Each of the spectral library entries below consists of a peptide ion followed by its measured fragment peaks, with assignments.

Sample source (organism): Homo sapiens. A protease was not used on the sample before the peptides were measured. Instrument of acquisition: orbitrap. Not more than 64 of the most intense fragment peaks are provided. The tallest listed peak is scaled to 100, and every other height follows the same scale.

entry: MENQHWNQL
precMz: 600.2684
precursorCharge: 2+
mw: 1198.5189
mz	Abundance	assignment
1198.580	100
1181.545	11
1137.479	4
1069.433	4
1068.446	12	b8
1051.468	9	y8-NH3
1012.504	25
995.458	4
957.401	16
940.379	52	b7
939.442	7	y7
937.384	8
923.369	7
923.348	7	b7-NH3
922.418	13	y7-NH3
905.383	8
895.352	4
826.337	23	b6
809.329	15
808.352	12
798.328	6
792.314	8
791.333	10
697.337	15	y5
695.293	6
680.295	16
677.283	5
663.263	4
640.252	14	b5
612.257	10	a5
566.246	19	int NQHW
549.222	4
509.208	5
438.186	5	int HWN
380.168	12	int NQH
339.166	5
324.147	8	int HW
261.091	39	b2
260.162	7	y2
243.134	15	y2-NH3
243.108	6	int NQ
242.150	18	y2-H2O
233.096	55	a2
226.085	6
201.087	5
197.129	8
188.074	22
170.064	7
165.103	6
159.092	12	immonium W
136.076	9
132.102	11	y1
132.077	5
130.065	15
129.103	28
120.081	19
110.072	15	immonium H
104.053	75	immonium M
102.056	9	immonium E
101.072	22	immonium Q
87.056	6	immonium N
86.097	37	immonium L/I
84.082	22
84.042	13
END
Match probability: 99%

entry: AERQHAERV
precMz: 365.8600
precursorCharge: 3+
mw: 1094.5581
mz	Abundance	assignment
1095.567	83	p
1078.540	13
1060.528	6
1047.587	5
1024.532	30	y8
1007.504	12	y8-NH3
996.498	95
989.484	9
980.502	10
979.473	17
925.461	17
895.489	16	y7
893.516	4
890.428	4
878.460	9	y7-NH3
861.459	11
815.440	4
796.421	9
729.393	13
622.306	5	b5
611.328	4	y5
594.309	100	a5
577.285	12
498.758	8
490.249	19
485.249	7	b4
474.267	44	y4
459.255	3
457.249	4
454.721	3
454.238	3
446.732	4
403.231	15	y3
390.199	4
387.213	4
375.198	17
357.189	9	b3
351.851	4
346.177	6
321.159	3
312.172	7
311.657	10	b5²⁺
306.168	7	y5²⁺
304.163	7
303.145	6	b5-NH3²⁺
286.150	3
274.188	4	y2
257.161	3	y2-NH3
256.633	4
240.135	3
201.088	9	b2
173.093	19	a2
166.087	6
155.082	7
136.087	3
132.103	4
129.103	23
120.081	7
112.087	3	immonium R-NH3
110.072	19	immonium H
102.056	10	immonium E
86.097	26
84.082	14
84.044	7	immonium E-H2O
END
Match probability: 99%

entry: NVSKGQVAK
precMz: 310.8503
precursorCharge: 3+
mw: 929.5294
mz	Abundance	assignment
896.484	57
879.461	12
826.477	34
809.453	12
741.438	5
727.411	16
717.424	100	y7
700.400	18	y7-NH3
670.401	27
651.347	6
630.394	27	y6
613.367	15	y6-NH3
592.312	7
573.347	5
510.265	5
502.299	69	y5
500.281	4
485.273	8	y5-NH3
445.286	7
428.250	4	y4-NH3
371.168	9
356.193	5	int GQVA
355.696	4
317.219	15	y3
309.155	4
293.117	4
285.157	11	int GQV
284.165	3
282.146	4
268.130	4
267.099	7
238.120	5
226.120	3
218.150	33	y2
217.268	4
216.134	10	int SK
214.118	5	b2
213.124	4
201.124	5	y2-NH3
200.140	5	y2-H2O
199.108	3
186.124	47	a2
175.120	4
175.072	8
173.093	23
171.113	7	int VA
169.097	15
167.083	11
161.092	5
159.113	5	y3²⁺
152.071	15
147.113	27	y1
145.098	3
141.102	13
130.087	15	y1-NH3
129.102	96	y1-H2O
127.087	28
116.071	6
104.072	5
99.092	6
84.082	33	immonium K-NH3
74.061	21	y1²⁺
72.082	60	immonium V
70.066	10
END
Match probability: 99%